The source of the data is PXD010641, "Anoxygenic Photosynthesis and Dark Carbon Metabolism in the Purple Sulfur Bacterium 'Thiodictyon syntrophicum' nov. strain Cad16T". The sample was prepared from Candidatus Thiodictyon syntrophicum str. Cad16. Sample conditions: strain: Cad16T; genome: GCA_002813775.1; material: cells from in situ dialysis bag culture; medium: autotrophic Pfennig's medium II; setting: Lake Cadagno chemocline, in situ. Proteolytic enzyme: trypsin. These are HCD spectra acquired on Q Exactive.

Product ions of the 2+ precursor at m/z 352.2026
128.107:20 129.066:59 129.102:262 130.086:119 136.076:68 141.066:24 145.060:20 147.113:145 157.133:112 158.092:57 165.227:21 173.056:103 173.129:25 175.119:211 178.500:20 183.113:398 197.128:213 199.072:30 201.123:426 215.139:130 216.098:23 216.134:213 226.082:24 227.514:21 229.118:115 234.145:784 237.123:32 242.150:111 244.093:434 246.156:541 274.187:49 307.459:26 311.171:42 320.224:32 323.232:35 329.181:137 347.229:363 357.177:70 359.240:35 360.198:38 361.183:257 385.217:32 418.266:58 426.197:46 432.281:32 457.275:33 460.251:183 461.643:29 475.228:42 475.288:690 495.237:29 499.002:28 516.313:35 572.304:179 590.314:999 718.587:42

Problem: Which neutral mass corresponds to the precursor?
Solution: Taking the proton mass 1.00728 off the m/z and then multiplying by 2 gives 702.391 Da.

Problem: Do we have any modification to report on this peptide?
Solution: No modifications to list.

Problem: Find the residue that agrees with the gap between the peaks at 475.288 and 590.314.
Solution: Gap: 115.026 | Match: aspartate (D) | Residue mass: 115.027

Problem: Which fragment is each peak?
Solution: 129.066: int. GA, 129.102: y1-H2O, 130.086: y1-NH3, 145.060: int. DG-CO, 147.113: y1, 173.056: int. DG, 201.123: a2, 216.134: y2-H2O, 229.118: b2, 234.145: y2, 242.150: int. GAL, 244.093: int. DGA, 329.181: a4, 347.229: y3, 357.177: b4, 418.266: y4, 457.275: y5-H2O, 475.288: y5, 572.304: y6-H2O, 590.314: y6

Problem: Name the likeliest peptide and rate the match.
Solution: LDGALSK [high, 99%]

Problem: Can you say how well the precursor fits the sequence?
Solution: From the calculated m/z, 352.2029, an error of -0.8 ppm follows.